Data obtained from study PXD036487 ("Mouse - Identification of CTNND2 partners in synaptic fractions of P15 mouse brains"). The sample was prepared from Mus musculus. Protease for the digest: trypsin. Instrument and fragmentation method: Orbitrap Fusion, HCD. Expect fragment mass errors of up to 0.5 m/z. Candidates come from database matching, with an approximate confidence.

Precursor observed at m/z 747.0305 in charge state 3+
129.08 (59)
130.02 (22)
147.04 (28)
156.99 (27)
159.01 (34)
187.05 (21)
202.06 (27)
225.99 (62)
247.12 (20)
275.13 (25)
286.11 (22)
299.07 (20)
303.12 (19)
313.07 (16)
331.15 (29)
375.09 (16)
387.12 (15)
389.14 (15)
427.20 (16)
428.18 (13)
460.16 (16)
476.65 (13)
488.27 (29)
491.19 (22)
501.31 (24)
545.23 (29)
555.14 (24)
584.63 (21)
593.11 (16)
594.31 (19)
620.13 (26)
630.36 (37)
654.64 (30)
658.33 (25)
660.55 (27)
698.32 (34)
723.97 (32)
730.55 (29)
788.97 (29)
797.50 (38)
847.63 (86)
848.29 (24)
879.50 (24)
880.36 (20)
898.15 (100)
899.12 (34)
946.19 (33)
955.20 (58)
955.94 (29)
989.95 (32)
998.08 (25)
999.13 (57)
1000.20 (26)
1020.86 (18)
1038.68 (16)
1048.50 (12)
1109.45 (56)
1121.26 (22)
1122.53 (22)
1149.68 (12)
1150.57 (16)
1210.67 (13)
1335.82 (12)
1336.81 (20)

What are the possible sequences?
(ac)-SNSNTTQETLEIMKESEKK
Confidence: secure

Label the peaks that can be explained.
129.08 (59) y1-H2O
130.02 (22) ?
147.04 (28) y1
156.99 (27) ?
159.01 (34) ?
187.05 (21) ?
202.06 (27) ?
225.99 (62) b2-H2O
247.12 (20) ?
275.13 (25) y2
286.11 (22) ?
299.07 (20) ?
303.12 (19) a3
313.07 (16) b3-H2O
331.15 (29) b3
375.09 (16) ?
387.12 (15) ?
389.14 (15) ?
427.20 (16) b4-H2O
428.18 (13) ?
460.16 (16) ?
476.65 (13) ?
488.27 (29) ?
491.19 (22) y4
501.31 (24) ?
545.23 (29) ?
555.14 (24) ?
584.63 (21) ?
593.11 (16) ?
594.31 (19) ?
620.13 (26) y5
630.36 (37) ?
654.64 (30) ?
658.33 (25) ?
660.55 (27) ?
698.32 (34) b18+++ or y18-H2O+++
723.97 (32) ?
730.55 (29) ?
788.97 (29) ?
797.50 (38) ?
847.63 (86) y14++
848.29 (24) ?
879.50 (24) y7
880.36 (20) ?
898.15 (100) y15++
899.12 (34) ?
946.19 (33) y16-H2O++
955.20 (58) y16++
955.94 (29) ?
989.95 (32) ?
998.08 (25) ?
999.13 (57) ?
1000.20 (26) ?
1020.86 (18) ?
1038.68 (16) ?
1048.50 (12) ?
1109.45 (56) ?
1121.26 (22) ?
1122.53 (22) ?
1149.68 (12) ?
1150.57 (16) ?
1210.67 (13) ?
1335.82 (12) y11
1336.81 (20) ?